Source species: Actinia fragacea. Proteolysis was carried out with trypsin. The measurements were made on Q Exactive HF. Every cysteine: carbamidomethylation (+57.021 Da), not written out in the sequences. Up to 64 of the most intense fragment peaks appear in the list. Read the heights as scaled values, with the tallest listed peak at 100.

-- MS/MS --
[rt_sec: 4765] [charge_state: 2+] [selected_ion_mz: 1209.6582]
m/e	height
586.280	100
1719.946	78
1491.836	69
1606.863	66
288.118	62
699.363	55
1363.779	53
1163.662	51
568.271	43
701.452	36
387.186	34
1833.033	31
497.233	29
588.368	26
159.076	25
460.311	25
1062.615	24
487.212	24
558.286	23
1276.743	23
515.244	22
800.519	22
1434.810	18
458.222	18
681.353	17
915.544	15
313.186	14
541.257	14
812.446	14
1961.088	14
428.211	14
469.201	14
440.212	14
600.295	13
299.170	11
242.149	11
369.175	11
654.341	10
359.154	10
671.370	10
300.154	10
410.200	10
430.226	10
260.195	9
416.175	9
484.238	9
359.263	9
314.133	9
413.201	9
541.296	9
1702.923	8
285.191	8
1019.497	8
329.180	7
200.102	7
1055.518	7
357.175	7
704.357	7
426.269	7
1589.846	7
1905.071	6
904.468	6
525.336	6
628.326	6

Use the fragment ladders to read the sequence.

Neutral mass 2417.302 Da (precursor m/z 1209.6582, 2+).

y fragments, read from the C-terminus, starting with one water and one proton (19.018):
y2 260.195: +241.177 = maybe K + L/I; order not shown
y3 359.263: +99.068 = V
y4 460.311: +101.048 = T
y5 588.368: +128.057 = Q
y6 701.452: +113.084 = L/I
y7 800.519: +99.067 = V
y8 915.544: +115.025 = D
y9 1062.615: +147.071 = F
y10 1163.662: +101.047 = T
y11 1276.743: +113.081 = L/I
y12 1363.779: +87.036 = S
y13 1434.810: +71.031 = A
y14 1491.836: +57.026 = G
y15 1606.863: +115.027 = D
y16 1719.946: +113.083 = L/I
y17 1833.033: +113.087 = L/I
y(n) 1961.088: +128.055 = maybe Q, or A + G; order not shown
Last y ion to whole peptide (MH+): 457.22 = a stretch of undetermined residues

The b series goes from the N-terminus, and its starting value is a proton (1.007):
b2 159.076: +158.069 = maybe A + S, or G + T; order not shown
b3 288.118: +129.042 = E
b4 387.186: +99.068 = V
b5 458.222: +71.036 = A
b6 515.244: +57.022 = G
b7 586.280: +71.036 = A
b8 699.363: +113.083 = L/I
b9 812.446: +113.083 = L/I

The steps fix <158.069>EVAGALLDGASLTFDVLQTV<241.177>, where a mass stands for residues that they leave open. Any L could be I.

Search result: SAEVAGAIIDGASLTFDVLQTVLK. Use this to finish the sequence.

SA weighs 158.069, for the gap of 158.069.
LK weighs 241.179, for the gap of 241.177.
The peptide's calculated mass is 2417.305 Da.

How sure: 99%
Assigned peaks:
b7 586.280
y16 1719.946
y14 1491.836
y15 1606.863
b3 288.118
b8 699.363
y12 1363.779
y10 1163.662
b7-H2O 568.271
y6 701.452
b4 387.186
y17 1833.033
b6-H2O 497.233
y5 588.368
b2 159.076
y4 460.311
y9 1062.615
a7 558.286
y11 1276.743
b6 515.244
y7 800.519
y13 1434.810
b5 458.222
b8-H2O 681.353
y8 915.544
int AGAI 313.186
b9 812.446
y19 1961.088
b5-H2O 440.212
int VAGA 299.170
int LQ 242.149
b4-H2O 369.175
a8 671.370
int AEV 300.154
a5 430.226
y2 260.195
y3 359.263
y16-NH3 1702.923
int QTV 329.180
int AGA 200.102
int EVAG 357.175
y15-NH3 1589.846